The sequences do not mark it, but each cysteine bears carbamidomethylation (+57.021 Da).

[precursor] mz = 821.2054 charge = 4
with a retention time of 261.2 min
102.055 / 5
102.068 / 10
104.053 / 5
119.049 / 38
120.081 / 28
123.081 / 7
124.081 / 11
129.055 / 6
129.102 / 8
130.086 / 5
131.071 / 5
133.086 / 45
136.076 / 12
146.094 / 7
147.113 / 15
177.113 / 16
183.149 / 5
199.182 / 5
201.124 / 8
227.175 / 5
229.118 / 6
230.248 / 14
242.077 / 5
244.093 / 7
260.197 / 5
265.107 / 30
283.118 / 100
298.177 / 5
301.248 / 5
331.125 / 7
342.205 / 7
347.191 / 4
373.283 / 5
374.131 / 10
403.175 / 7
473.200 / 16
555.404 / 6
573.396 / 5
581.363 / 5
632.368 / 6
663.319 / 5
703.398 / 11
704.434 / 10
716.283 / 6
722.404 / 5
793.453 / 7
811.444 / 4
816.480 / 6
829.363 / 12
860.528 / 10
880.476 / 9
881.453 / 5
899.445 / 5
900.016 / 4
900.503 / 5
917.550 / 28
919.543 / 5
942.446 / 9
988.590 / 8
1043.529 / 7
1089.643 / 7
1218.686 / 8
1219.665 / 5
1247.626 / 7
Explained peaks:
102.06 → Imm-E
104.05 → Imm-M
129.10 → y1-H2O+
130.09 → y1-NH3+
147.11 → y1+
242.08 → b2-H2O+
260.20 → y2+
298.18 → VTP internal
342.21 → DLL internal
373.28 → y3+
374.13 → b3+
473.20 → b4+
573.40 → y5+
581.36 → PLSLGI internal
704.43 → y6+
716.28 → b6+
829.36 → b7+
860.53 → y8+
900.02 → y18++
917.55 → y9+
942.45 → b8+
988.59 → y10+
1089.64 → y11+
1218.69 → y12+
Peptide call: (+43.01)-SENVQDLLLLDVTPLSLGIETAGGVMTVLIK [99%]
Elemental formula: C145H249N35O48S | Intensity explained: 30% | From protein: Heat shock cognate 71 kDa protein (HSPA8, P11142) | Measured neutral mass: 3280.792 Da

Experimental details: Sampled organism(s): Homo sapiens. Experimental condition: material: cell line; strain: SNU119. Peptides were produced with trypsin as the protease. Fragmentation by HCD.